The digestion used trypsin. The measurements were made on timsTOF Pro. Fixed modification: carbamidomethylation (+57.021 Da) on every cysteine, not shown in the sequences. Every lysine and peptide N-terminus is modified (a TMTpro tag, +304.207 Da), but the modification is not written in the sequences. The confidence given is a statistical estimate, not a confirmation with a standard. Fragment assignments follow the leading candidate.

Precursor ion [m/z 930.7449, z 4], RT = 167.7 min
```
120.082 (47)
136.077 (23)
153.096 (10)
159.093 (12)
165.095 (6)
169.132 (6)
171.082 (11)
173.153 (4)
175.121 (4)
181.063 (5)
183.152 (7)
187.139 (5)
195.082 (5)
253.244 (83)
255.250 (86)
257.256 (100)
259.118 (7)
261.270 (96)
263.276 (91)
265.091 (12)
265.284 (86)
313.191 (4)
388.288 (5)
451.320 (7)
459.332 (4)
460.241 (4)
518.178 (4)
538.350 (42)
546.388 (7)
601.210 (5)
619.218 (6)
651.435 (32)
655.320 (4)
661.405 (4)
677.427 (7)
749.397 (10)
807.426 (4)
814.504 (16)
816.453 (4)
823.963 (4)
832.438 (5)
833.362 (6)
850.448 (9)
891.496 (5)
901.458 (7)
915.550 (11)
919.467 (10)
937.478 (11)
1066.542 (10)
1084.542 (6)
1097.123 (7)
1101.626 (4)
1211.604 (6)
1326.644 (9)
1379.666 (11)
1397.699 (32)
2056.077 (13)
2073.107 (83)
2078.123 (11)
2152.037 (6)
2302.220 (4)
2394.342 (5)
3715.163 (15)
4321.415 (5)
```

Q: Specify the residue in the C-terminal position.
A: Lysine, written K.

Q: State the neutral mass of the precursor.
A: 3718.950 Da, where the mass equals 4 times (m/z − 1.00728).

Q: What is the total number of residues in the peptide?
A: A total of 24 residues.

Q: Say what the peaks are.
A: 120.082 -> imm. F, 136.077 -> imm. Y, 451.320 -> y1, 538.350 -> y2, 619.218 -> internal-PMCET, 651.435 -> y3, 661.405 -> internal-KPM, 749.397 -> b4, 814.504 -> y4, 832.438 -> b5-H2O, 850.448 -> b5, 915.550 -> y5, 919.467 -> b6-H2O, 937.478 -> b6, 1066.542 -> b7-H2O, 1084.542 -> b7, 1326.644 -> b9, 1379.666 -> b10-H2O, 1397.699 -> b10, 2056.077 -> b13-H2O, 2302.220 -> b15, 2394.342 -> y15

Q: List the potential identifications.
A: DLSETSFQNAMLKPMCETLTYISK [0.99]

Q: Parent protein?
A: E3 ubiquitin-protein ligase listerin (Ltn1, A0A8C2MX58), residues 1364 to 1387 (shared; other genes: 1).

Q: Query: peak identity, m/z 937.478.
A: m/z 937.478 represents b6, namely the first 6 residues (DLSETS), charge 1+.

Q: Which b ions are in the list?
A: b4, b5, b6, b7, b9, b10 and b15.